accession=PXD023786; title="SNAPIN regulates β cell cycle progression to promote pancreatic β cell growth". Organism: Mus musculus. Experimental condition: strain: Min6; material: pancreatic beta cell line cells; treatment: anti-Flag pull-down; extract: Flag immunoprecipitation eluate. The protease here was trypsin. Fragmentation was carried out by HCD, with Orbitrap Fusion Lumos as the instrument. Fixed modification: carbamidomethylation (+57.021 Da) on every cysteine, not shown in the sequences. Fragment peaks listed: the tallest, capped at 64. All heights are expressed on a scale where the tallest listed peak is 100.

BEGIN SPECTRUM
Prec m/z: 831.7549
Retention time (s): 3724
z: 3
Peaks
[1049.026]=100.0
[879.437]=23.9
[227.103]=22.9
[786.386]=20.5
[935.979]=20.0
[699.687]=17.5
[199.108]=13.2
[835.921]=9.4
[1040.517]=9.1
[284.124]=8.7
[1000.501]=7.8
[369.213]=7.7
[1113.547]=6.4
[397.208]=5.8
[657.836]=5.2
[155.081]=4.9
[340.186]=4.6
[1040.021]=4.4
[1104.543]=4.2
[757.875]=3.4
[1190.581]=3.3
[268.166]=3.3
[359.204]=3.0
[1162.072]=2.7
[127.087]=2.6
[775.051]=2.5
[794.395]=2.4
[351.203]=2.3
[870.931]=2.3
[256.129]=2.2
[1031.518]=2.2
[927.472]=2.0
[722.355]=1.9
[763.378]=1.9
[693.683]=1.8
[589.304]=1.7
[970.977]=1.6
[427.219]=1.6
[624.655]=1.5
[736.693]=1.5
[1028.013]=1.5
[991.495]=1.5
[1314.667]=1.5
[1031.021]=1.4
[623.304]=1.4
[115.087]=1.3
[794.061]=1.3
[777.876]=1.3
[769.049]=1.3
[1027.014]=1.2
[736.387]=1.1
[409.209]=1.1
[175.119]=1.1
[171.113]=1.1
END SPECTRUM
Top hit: LGPEPELSVGAEHQAATFSGRPSR
Reliability: 99%
Modified residues: none | Formula: C107H169N33O36 | Mass error: +0.8 ppm | Matched intensity: 89%
Fragment matches: 1049.026 is y20(2+) | 879.437 is y17(2+) | 227.103 is internal PE | 786.386 is y15(2+) | 935.979 is y18(2+) | 199.108 is internal PE-CO | 835.921 is y16(2+) | 1040.517 is y20-NH3(2+) | 284.124 is internal GPE | 1000.501 is y19(2+) | 369.213 is a4 | 1113.547 is y21(2+) | 397.208 is b4 | 657.836 is y12(2+) | 155.081 is internal GP | 340.186 is internal PEL | 1040.021 is y20-H2O(2+) | 1104.543 is y21-H2O(2+) | 757.875 is y14(2+) | 1190.581 is y23(2+) | 268.166 is b3 | 359.204 is y3 | 1162.072 is y22(2+) | 127.087 is internal GP-CO | 775.051 is y22(3+) | 794.395 is y23(3+) iso1 | 870.931 is y17-NH3(2+) | 927.472 is y18-NH3(2+) | 722.355 is y13(2+) | 589.304 is y11(2+) | 427.219 is internal PELS | 991.495 is y19-H2O(2+) | 1314.667 is y12 | 623.304 is b6 | 794.061 is y23(3+) | 777.876 is y15-NH3(2+) | 736.387 is b7 | 175.119 is y1 | 171.113 is b2